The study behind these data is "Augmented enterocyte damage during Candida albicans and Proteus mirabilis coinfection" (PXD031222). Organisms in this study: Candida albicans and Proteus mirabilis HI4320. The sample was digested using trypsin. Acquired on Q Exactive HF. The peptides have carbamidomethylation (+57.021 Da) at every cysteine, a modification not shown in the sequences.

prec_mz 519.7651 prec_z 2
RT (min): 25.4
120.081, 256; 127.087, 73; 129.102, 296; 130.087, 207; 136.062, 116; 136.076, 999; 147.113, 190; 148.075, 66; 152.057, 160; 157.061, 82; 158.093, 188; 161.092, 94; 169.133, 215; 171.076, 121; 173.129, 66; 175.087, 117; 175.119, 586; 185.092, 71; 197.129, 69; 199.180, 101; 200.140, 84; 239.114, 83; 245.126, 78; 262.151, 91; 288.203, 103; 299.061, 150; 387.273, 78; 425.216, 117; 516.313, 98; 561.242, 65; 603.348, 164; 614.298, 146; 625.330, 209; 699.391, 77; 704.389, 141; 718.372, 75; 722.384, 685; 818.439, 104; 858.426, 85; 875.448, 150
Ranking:
- YGNTSEVIR - 99%
PTMs: none | Theoretical neutral mass: 1037.5142 Da | Precursor error: +1.4 ppm | Cleavages seen: 8 of 8 | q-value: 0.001 | From protein: Antitoxin ParD (PMI0550, B4ESP0) | Protein positions: 26-34 | Taxon: Proteus mirabilis
Identified fragments:
immonium Y 136.076
y1 175.119
y1-17 158.093
y5 603.348
y8 875.448
y6 704.389
y7 818.439
y2 288.203
y4 516.313
y8-17 858.426
y3 387.273